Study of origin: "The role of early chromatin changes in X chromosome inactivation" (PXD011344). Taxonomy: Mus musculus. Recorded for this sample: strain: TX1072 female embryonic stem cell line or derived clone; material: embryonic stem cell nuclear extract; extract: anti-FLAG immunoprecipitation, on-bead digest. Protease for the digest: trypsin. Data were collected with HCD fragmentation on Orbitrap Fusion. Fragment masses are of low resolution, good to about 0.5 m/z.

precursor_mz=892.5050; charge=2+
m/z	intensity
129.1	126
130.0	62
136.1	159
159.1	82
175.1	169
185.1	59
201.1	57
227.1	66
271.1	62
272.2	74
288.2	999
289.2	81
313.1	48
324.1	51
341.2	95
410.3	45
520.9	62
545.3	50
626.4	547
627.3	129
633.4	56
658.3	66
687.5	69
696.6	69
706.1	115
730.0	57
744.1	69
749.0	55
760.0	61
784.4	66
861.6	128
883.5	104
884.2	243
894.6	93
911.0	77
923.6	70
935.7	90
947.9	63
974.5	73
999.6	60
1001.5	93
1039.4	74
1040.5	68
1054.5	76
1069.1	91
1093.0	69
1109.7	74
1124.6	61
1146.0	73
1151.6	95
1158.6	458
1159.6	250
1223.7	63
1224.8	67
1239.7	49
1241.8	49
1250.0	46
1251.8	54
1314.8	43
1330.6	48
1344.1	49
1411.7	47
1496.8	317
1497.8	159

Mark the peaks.
y1 +R 175.1; y2 +L 288.2; y8 861.6; y9 +L 974.5; y11 +AI 1158.6; y13 +GD 1330.6; b2 +AL 185.1; b3 +R 341.2; b6 +LGD 626.4; b9 +AIL 923.6; b11 +SV 1109.7; b12 +N 1223.7; b15 +GTD 1496.8; y2-NH3 271.1; y6-NH3 658.3; b3-NH3 324.1; parent-H2O++ 883.5; b6 M+1 627.3; y11 M+1 1159.6; b15 M+1 1497.8

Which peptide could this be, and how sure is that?
ALRLGDAILSVNGTDLR
Confidence in the match: 99%

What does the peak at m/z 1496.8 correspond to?
m/z: 1496.8 | Ion: b15 | Description: the first 15 residues (ALRLGDAILSVNGTD), charge 1+

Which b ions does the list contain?
b2, b3, b6, b9, b11, b12 and b15.

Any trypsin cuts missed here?
Yes, 1; the enzyme did not cut after R3.